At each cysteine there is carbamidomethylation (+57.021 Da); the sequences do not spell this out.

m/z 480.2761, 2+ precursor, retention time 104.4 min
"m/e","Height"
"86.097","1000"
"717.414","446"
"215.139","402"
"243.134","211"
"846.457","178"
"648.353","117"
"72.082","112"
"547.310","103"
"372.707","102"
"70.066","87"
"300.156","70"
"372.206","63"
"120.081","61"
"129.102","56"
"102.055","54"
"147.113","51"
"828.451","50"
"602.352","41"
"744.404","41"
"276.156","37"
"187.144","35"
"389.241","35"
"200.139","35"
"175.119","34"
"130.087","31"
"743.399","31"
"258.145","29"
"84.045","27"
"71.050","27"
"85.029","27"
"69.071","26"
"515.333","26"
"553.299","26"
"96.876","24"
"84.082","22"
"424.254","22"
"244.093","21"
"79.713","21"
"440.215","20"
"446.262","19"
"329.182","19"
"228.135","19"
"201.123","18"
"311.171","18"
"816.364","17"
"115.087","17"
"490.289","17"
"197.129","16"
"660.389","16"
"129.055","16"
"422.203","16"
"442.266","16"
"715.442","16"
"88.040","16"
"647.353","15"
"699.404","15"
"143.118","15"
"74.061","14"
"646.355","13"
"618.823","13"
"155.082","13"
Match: IEGLGTIEK (secure)
Modified residues: none
Precursor mass error: +4.3 ppm
Share of listed intensity explained: 70%
Precursor neutral mass: 958.538 Da
Stretches of unproven order: none
Peak annotations: T immonium (74.061) | E-H2O immonium (84.045) | K-NH3 immonium (84.082) | L/I immonium (86.097) | E immonium (102.055) | y1-H2O (129.102) | y1-NH3 (130.087) | y1 (147.113) | a2 (215.139) | GLG internal (228.135) | b2 (243.134) | y2-H2O (258.145) | y2 (276.156) | b3 (300.156) | GLGT internal (329.182) | y3 (389.241) | y4 (490.289) | y5 (547.310) | b6-H2O (553.299) | y6 (660.389) | y7-H2O (699.404) | y7 (717.414) | y8-H2O (828.451) | y8 (846.457)

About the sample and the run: Sample details: organism: Synechococcus; treatment: cyanophage infection. Digestion was done with trypsin. Mass spectrometer Q Exactive, fragmentation HCD.